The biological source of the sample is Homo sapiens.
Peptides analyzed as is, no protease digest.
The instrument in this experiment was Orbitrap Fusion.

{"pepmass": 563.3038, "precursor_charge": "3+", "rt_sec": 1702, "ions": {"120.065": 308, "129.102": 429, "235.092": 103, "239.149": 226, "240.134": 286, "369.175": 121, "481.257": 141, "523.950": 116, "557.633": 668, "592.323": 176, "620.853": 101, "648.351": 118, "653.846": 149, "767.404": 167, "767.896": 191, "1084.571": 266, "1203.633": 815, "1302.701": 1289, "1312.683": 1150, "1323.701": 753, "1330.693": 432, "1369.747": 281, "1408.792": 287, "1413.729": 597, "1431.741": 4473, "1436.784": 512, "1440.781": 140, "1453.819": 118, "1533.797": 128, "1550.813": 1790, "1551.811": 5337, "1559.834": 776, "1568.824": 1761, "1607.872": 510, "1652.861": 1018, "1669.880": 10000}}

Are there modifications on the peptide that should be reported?
No, none.

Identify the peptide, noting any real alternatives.
QKEVLERTRAELDT
ID confidence: 0.99

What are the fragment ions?
m/z 120.065: y1
m/z 235.092: y2
m/z 239.149: b2-H2O
m/z 240.134: b2-NH3
m/z 369.175: b3-NH3
m/z 481.257: y8^2+
m/z 557.633: p-NH3^3+
m/z 1203.633: y10
m/z 1302.701: y11
m/z 1323.701: b11-NH3
m/z 1413.729: y12-H2O
m/z 1431.741: y12
m/z 1436.784: b12-NH3
m/z 1453.819: b12
m/z 1551.811: b13-NH3
m/z 1559.834: y13
m/z 1568.824: b13

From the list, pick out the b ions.
b12 and b13.

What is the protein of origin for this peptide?
HLA class II histocompatibility antigen, DQ beta 1 chain (HLA-DQB1, P01920), residues 96 to 109.

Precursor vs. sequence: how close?
The calculated m/z is 563.3040, so the error is -0.3 ppm.